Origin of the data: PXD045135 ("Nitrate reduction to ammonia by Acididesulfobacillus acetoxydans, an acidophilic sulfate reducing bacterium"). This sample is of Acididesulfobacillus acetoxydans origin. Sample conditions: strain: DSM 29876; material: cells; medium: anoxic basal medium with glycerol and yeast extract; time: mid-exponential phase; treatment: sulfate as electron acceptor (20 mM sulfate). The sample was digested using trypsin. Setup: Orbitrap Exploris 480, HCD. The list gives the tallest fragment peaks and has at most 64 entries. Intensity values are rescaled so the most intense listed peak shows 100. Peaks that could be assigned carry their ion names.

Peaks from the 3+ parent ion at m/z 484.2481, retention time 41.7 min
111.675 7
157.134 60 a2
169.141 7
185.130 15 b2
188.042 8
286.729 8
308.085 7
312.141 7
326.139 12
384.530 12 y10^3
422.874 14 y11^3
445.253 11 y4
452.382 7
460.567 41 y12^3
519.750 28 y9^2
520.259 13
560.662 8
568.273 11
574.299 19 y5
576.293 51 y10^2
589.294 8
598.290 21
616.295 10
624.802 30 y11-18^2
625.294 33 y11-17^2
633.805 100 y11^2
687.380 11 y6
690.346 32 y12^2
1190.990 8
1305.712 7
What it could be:
1. ALDIAEILEQARA and a calcium ion in place of two protons (+37.947 Da), position not fixed by the fragments (confidence 90%)
Neutral mass: 1449.722 Da